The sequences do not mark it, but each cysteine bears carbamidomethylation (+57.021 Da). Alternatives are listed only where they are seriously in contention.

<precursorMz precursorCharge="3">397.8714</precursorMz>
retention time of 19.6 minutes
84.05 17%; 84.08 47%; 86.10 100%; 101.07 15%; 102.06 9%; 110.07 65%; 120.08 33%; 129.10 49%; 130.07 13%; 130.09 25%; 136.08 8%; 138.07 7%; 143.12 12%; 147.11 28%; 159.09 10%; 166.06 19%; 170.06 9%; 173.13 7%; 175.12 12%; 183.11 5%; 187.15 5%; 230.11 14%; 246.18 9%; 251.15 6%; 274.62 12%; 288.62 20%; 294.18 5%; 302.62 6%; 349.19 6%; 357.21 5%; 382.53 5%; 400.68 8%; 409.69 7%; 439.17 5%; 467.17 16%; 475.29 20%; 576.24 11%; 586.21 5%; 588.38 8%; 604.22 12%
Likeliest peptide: (+27.99)-HWDHLTQVK (fairly confident, 85%)
PTMs: formylation on the N-terminus; Calculated monoisotopic mass: 1190.5833 Da; Share of listed intensity explained: 75%; Cleavages seen: 7 of 8; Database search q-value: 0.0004; Organism: Homo sapiens; Neutral mass: 1190.592 Da; Order not fixed by the main ion series: W2-D3
Peak assignments: 84.05 is imm. Q-NH3, 84.08 is imm. K-NH3, 86.10 is imm. L/I, 101.07 is imm. Q, 110.07 is imm. H, 129.10 is y1-H2O, 130.09 is y1-NH3, 138.07 is a1, 147.11 is y1, 159.09 is imm. W, 166.06 is b1, 230.11 is int(TQ), 246.18 is y2, 302.62 is b4²⁺, 357.21 is y3-NH3, 400.68 is b6-H2O²⁺, 409.69 is b6²⁺, 439.17 is a3, 467.17 is b3, 475.29 is y4, 576.24 is a4, 586.21 is b4-H2O, 588.38 is y5, 604.22 is b4

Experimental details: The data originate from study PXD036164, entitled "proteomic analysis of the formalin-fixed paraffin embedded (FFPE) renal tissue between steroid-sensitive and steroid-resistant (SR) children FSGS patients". organism=Homo sapiens. Sample conditions: material: kidney biopsy, formalin-fixed paraffin-embedded; clinical group: focal segmental glomerulosclerosis (children). The enzyme used for digestion was trypsin. Fragment spectra were generated by HCD and measured on Q Exactive HF.